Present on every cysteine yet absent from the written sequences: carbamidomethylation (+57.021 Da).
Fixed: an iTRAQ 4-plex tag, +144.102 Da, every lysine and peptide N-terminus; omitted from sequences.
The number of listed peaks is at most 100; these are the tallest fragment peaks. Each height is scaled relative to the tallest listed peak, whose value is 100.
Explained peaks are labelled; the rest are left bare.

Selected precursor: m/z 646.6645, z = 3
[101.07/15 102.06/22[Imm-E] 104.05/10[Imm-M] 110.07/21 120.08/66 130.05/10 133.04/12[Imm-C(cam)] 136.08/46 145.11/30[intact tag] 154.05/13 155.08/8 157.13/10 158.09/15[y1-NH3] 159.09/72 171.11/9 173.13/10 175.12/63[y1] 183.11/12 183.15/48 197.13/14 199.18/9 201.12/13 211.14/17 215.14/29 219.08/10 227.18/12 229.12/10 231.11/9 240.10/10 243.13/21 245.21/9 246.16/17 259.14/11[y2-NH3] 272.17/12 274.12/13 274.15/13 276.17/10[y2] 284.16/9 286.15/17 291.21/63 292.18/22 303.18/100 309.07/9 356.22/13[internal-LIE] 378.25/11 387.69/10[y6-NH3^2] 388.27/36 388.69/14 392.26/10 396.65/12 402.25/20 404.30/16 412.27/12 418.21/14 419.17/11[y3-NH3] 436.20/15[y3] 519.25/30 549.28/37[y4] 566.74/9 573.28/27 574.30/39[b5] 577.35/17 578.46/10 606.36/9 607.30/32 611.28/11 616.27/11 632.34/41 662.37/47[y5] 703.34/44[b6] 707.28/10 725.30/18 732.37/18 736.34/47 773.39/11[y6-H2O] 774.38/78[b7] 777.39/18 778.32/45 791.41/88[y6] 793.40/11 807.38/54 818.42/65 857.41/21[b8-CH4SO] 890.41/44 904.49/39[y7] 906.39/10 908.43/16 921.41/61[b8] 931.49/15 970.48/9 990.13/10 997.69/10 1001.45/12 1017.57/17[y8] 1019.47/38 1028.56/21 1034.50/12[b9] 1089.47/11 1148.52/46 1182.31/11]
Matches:
- GVGTDEAM[+15.9949]LIEILCTR, 0.98
Molecular formula: C78[13C]3H140N21[15N]O28S2
Calculated monoisotopic mass: 1936.9720 Da
Precursor error: -0.2 ppm
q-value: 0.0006
Source protein: Annexin A13 (Anxa13, Q99JG3)
Position in protein: 102-117
Stretches of unproven order: G1-D5

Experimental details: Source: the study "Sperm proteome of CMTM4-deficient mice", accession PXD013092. Sampled organism(s): Mus musculus. Recorded for this sample: material: sperm; itraq mix: Cmtm4 knockout and wild type. The digestion used trypsin. The mass spectrometer used for acquisition was Q Exactive.